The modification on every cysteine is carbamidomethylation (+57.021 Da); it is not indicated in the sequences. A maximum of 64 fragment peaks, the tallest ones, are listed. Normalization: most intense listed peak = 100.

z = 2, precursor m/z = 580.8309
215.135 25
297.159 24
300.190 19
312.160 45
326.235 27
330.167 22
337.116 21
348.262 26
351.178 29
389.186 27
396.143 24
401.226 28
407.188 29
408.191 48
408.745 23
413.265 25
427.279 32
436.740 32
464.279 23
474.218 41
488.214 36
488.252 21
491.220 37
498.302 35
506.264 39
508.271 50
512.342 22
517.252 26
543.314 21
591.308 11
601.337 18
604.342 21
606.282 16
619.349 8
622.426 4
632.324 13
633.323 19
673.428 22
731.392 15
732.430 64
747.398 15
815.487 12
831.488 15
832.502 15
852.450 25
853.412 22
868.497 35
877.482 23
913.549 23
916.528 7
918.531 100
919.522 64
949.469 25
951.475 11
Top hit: ELSVLLVEMK - 99%
Modifications: none
Monoisotopic mass: 1159.6522 Da
Precursor mass error: -4.3 ppm
Explained intensity: 28%
Bonds covered: 6 of 9
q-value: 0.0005
Order not shown by the fragments: E1-L2, E8-K10
Assignments: {"y3": 407.188, "y4": 506.264, "y5": 619.349, "y6": 732.430, "y7": 831.488, "y8": 918.531, "b3": 330.167, "y3-H2O": 389.186, "y4-H2O": 488.252, "y5-H2O": 601.337, "b3-H2O": 312.160, "internal LSV": 300.190}

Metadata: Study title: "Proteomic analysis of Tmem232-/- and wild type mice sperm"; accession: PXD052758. Species: Mus musculus. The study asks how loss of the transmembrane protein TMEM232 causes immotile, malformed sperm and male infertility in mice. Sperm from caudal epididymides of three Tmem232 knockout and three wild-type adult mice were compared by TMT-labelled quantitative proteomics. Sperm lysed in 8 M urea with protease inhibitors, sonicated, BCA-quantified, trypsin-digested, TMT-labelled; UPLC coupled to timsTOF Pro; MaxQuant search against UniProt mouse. Conditions of this sample: material: sperm from caudal epididymis; time: 8 weeks old; multiplexed genotypes: Tmem232 knockout and wild type. Digest: trypsin. MS/MS acquired on timsTOF Pro. Charge deconvolution was applied to those fragments whose charge was readable.